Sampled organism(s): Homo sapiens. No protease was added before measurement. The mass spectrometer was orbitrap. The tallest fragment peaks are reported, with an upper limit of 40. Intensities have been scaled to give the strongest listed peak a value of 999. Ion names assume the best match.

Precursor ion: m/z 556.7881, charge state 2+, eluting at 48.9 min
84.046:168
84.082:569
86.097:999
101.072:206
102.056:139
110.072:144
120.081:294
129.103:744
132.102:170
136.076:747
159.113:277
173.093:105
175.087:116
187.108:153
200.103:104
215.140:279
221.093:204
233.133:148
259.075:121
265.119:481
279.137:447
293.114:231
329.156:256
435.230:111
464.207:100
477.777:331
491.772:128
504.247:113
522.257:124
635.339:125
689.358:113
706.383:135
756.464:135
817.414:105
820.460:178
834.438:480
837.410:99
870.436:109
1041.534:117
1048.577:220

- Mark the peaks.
    132.102 y1 +I
  279.137 y2 +M(ox)
  820.460 y7
  293.114 b2 +YE
  522.257 b4 +KT
  635.339 b5 +I
  706.383 b6 +A
  834.438 b7 +Q
  215.140 y2-CH4SO
  756.464 y7-CH4SO
  504.247 b4-H2O
  689.358 b6-NH3
  817.414 b7-NH3
  265.119 a2
  200.103 int(AQ)
  84.046 immonium E-H2O
  84.082 immonium K-NH3
  86.097 immonium L/I
  101.072 immonium Q
  102.056 immonium E
  136.076 immonium Y

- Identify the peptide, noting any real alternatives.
  YEKTIAQM(ox)I
How sure: high
Runners-up: nothing close

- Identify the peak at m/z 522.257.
  The peak at m/z 522.257 comes from b4, that is, the first 4 residues (YEKT), charge 1+.

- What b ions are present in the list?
  b2, b4, b5, b6 and b7.

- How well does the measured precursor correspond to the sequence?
  That is an error of +3.0 ppm, since the calculated m/z is 556.7864.

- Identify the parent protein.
  Transforming acidic coiled-coil-containing protein 1 (TACC1, O75410), residues 645 to 653; it is shared, with other genes numbering 1.